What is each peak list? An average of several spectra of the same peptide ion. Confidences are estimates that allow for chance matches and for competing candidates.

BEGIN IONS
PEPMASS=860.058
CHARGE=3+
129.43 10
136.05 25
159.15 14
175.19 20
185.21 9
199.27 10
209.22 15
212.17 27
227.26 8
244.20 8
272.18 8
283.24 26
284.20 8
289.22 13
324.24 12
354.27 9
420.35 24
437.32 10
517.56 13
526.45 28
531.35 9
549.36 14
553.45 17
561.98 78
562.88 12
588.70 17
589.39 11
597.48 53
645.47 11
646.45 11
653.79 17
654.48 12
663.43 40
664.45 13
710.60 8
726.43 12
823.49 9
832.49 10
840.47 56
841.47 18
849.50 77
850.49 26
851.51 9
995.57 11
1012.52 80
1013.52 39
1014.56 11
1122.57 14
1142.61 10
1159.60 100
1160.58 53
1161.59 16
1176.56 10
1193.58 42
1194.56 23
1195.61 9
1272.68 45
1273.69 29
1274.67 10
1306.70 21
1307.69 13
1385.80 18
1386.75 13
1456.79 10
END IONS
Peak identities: 175.19 -> y1+ +R, 289.22 -> y2+ +N, 420.35 -> y3+ +M, 549.36 -> y4+ +E, 663.43 -> y5+ +N, 849.50 -> y6+ +W, 1012.52 -> y7+ +Y, 1159.60 -> y8+ +F, 1272.68 -> y9+ +L, 1385.80 -> y10+ +L, 1456.79 -> y11+ +A, 209.22 -> b2+ +AH, 324.24 -> b3+ +D, 437.32 -> b4+ +L, 726.43 -> b6+ +C(+57.02)E, 840.47 -> b7+ +N, 526.45 -> b9++ +PN, 1122.57 -> b10+ +A, 561.98 -> b10++, 1193.58 -> b11+ +A, 597.48 -> b11++, 1306.70 -> b12+ +L, 653.79 -> b12++, 710.60 -> b13++ +L, 531.35 -> y4-H2O+, 832.49 -> y6-NH3+, 995.57 -> y7-NH3+, 1142.61 -> y8-NH3+, 823.49 -> b7-NH3+, 1176.56 -> b11-NH3+ or y19-H2O++, 136.05 -> imm Y, 159.15 -> imm W, 664.45 -> y5+ 13C, 841.47 -> b7+ 13C, 850.49 -> y6+ 13C, 1013.52 -> y7+ 13C, 1160.58 -> y8+ 13C, 1194.56 -> b11+ 13C, 1273.69 -> y9+ 13C, 1307.69 -> b12+ 13C, 1386.75 -> y10+ 13C
Possible sequences:
1. AHDLC(+57.02)ENPNAALLFYWNEMNR, probability 0.99
PTMs: carbamidomethylation on C5
Molecular formula: C113H164N32O34S2
Calculated monoisotopic mass: 2577.1529 Da
Explained intensity: 80%

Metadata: Sample organism: Zea mays. Method used for fragmentation: HCD. Low-resolution MS/MS; allow 0.5 m/z on fragment masses.